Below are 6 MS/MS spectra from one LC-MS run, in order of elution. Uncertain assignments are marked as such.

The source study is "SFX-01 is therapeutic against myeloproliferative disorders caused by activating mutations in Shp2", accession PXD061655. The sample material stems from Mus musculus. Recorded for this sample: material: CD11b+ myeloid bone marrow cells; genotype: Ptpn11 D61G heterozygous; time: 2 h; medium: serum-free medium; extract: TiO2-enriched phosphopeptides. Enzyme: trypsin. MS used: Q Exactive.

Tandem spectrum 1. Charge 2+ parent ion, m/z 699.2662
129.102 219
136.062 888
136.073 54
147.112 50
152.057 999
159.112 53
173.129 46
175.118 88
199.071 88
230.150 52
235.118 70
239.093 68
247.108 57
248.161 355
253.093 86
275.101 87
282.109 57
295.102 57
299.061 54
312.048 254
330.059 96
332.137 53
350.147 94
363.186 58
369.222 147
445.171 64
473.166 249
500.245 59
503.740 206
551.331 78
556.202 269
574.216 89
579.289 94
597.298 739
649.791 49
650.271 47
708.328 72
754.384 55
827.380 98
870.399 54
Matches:
  (-17.03)-QYS(+79.97)ETEPHDTK (75%)
  (-17.03)-QYSET(+79.97)EPHDTK (20%)
Species: Mus musculus
Measured neutral mass: 1396.518 Da
Peak identities under the best match: y5 597.30, y2 248.16, b4-H3PO4 473.17, y1-H2O 129.10, y7 827.38, y5-H2O 579.29, internal PHD 350.15, b5-H3PO4 574.22, b2 275.10, y6-H2O 708.33, y4 500.25, y3 363.19, a2 247.11, imm(Y) 136.07, y2-H2O 230.15, y1 147.11, parent-H3PO4++ 650.27

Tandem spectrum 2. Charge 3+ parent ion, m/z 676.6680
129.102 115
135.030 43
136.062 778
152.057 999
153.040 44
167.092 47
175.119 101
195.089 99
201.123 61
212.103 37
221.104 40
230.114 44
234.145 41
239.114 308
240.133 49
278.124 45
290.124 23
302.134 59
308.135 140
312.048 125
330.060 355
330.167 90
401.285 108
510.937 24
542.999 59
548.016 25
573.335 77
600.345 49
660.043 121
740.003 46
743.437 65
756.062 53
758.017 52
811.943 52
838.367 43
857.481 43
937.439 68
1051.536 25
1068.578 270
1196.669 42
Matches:
  THS(+79.97)PTVEKPNNGLGDIIR (98%)
Mods: phosphorylation on S3
Intensity explained: 27%
Species: Mus musculus
Measured neutral mass: 2026.982 Da
Peak identities: b2 239.11, y10 1068.58, b3-H3PO4 308.14, y3 401.29, y1 175.12, internal TVE 330.17, y5 573.34, y7 743.44, y15++ 811.94, y8 857.48, y11 1196.67, b2-H2O 221.10

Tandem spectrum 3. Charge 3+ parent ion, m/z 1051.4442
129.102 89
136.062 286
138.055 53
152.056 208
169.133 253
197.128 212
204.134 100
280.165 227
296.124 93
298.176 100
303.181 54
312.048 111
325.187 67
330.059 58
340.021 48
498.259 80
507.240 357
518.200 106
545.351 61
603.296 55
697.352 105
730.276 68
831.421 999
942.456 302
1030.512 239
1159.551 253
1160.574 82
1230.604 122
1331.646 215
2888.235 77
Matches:
  AGS(+79.97)PES(+79.97)PHTEGTGQEPVTAEAQPNISSEGK (40%)
Measured neutral mass: 3151.311 Da
Peak identities: y8 831.42, y5 507.24, y9-NH3 942.46, y11 1159.55, internal PV-CO 169.13, y10 1030.51, internal PVT-H2O 280.17, y13 1331.65, internal PV 197.13, y12 1230.60, internal PVT 298.18, y2 204.13, y1-H2O 129.10, internal PNI 325.19, y6-NH3 603.30

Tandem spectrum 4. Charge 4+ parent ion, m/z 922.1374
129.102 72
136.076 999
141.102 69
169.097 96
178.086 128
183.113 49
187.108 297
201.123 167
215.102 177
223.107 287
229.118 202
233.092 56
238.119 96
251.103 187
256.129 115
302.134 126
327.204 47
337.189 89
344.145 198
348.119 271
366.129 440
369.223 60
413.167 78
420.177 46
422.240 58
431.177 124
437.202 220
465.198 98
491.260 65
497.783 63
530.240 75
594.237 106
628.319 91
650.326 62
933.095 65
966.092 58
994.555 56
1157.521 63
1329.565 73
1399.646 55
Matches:
  YSDVEVPASVTGHSFASDGDSGTC(+57.02)S(+79.97)PLRHS(+79.97)FQK (25%)
  YSDVEVPAS(+79.97)VTGHSFASDGDSGTC(+57.02)SPLRHS(+79.97)FQK (20%)
  YSDVEVPASVTGHSFAS(+79.97)DGDSGTC(+57.02)SPLRHS(+79.97)FQK (10%)
  YSDVEVPASVTGHS(+79.97)FASDGDSGTC(+57.02)SPLRHS(+79.97)FQK (10%)
Measured neutral mass: 3684.520 Da
Peak identities under the best match: imm(Y) 136.08, b3 366.13, internal SV 187.11, a2 223.11, b3-H2O 348.12, a4 437.20, internal VE 229.12, internal DVE 344.15, b2 251.10, internal DV 215.10, internal VT 201.12, internal SDV 302.13, internal SDVE 431.18, internal PAS 256.13, b5 594.24, b4 465.20, internal PA 169.10, internal PAS-H2O 238.12, y5-H3PO4 628.32, y1-H2O 129.10, internal PA-CO 141.10, y4-H3PO4 491.26, y8-H3PO4++ 497.78, y3 422.24, b2-H2O 233.09, y8-H3PO4 994.56, internal VT-H2O 183.11

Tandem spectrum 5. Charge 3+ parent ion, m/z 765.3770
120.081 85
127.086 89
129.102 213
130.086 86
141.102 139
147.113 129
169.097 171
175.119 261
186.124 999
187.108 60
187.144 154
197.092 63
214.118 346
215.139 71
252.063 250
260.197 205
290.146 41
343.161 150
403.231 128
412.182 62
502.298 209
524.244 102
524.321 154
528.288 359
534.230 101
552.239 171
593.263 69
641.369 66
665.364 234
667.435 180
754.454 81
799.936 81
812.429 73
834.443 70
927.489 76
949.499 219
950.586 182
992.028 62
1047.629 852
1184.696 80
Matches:
  NVESVS(+79.97)PESTHPPVLLPGQAR (98%)
Mods: phosphorylation on S6
Intensity explained: 61%
Measured neutral mass: 2293.109 Da
Peak identities: a2 186.12, y10 1047.63, y5 528.29, b2 214.12, y1 175.12, y9 950.59, internal SV-H2O 169.10, internal PESTH 552.24, y10++ 524.32, b3 343.16, y7 754.45, y15++ 799.94, y11 1184.70, y18-H3PO4++ 927.49, y16-H3PO4++ 834.44, y6 641.37, b2-NH3 197.09, b4-H2O 412.18, y19-H3PO4++ 992.03, internal SV 187.11

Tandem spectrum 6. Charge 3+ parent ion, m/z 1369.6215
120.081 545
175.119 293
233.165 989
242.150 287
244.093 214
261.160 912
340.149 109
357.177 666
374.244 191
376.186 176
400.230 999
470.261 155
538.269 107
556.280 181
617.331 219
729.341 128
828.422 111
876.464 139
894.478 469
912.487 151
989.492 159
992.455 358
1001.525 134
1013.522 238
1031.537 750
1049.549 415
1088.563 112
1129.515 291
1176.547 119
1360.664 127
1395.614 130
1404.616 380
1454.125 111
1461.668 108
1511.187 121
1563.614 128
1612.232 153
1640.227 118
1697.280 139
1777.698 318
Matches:
  FILQDLGSDVIPEDDEERGELYDDVDHPAAVSS(+79.97)PQR (75%)
  FILQDLGSDVIPEDDEERGELYDDVDHPAAVS(+79.97)SPQR (10%)
Species: Mus musculus
Measured neutral mass: 4105.843 Da
Peak identities under the best match: y3 400.23, a2 233.17, b2 261.16, y10-H3PO4 1031.54, internal LQD 357.18, imm(F) 120.08, y9-H3PO4 894.48, y25-H3PO4++ 1404.62, y9 992.46, y1 175.12, y10 1129.52, internal LQ 242.15, b5 617.33, internal QD 244.09, b3 374.24, y5-H3PO4 556.28, b9 989.49, internal ILQD 470.26, y13-H3PO4 1360.66, y21-H3PO4++ 1176.55, y30-H3PO4++ 1640.23, b10 1088.56